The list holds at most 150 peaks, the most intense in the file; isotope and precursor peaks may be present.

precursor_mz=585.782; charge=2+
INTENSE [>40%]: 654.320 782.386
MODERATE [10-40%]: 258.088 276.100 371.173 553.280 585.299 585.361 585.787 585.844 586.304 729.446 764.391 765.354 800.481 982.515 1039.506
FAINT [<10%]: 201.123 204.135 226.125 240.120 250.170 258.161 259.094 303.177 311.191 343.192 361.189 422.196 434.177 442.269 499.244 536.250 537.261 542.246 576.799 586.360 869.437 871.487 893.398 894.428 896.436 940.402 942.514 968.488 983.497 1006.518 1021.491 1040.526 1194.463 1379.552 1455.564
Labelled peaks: 303.177 y_2, 553.280 y_4, 654.320 y_5, 782.386 y_6, 1039.506 y_9, 276.100 b_3, 536.250 y_4-NH3, 765.354 y_6-NH3, 1021.491 y_9-H2O, 258.088 b_3-H2O, 371.173 b_4-H2O, 201.123 int. SI
Peptide: MGSIQTSYQR, 99%
PTMs: none
Calculated monoisotopic mass: 1169.5499 Da
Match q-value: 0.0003
Source protein: V-type proton ATPase subunit G (atp6v1g1, A0A8C7SWX2)
Protein positions: 97-106
Species: Oncorhynchus mykiss
Precursor neutral mass: 1169.549 Da

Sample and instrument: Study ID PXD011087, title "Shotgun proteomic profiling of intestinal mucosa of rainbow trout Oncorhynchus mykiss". The analysed material came from Oncorhynchus mykiss. Proteins were proteolysed with trypsin. The instrument used was TripleTOF 5600.